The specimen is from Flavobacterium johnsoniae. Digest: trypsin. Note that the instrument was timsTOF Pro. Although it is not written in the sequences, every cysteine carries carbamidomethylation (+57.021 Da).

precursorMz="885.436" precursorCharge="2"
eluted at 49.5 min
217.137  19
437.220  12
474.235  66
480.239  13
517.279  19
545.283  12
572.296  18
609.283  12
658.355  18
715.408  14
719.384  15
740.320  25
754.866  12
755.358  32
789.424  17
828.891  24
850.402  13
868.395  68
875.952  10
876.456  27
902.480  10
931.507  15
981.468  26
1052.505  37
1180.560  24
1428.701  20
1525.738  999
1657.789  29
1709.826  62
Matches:
#1 IMPTFQALQMEDFAK (almost certain, 99%)
Elemental formula: C80H124N18O23S2
Calculated mass: 1768.8528 Da
Share of listed intensity explained: 83%
Backbone bonds with an ion: 10 of 14
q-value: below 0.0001
Source protein: Uncharacterized protein (Fjoh_0923, A5FLG4)
Observed mass: 1768.857 Da
Annotation: 1525.738 y_13, 868.395 y_7, 474.235 int PTFQ, 1052.505 y_9, 981.468 y_8, 740.320 y_6, 1180.560 y_10, 828.891 y_14 2+, 1428.701 y_12, 217.137 a_2, 572.296 b_5-H2O, 658.355 int PTFQAL, 480.239 y_4, 754.866 y_13-NH3 2+, 609.283 y_5, 902.480 b_8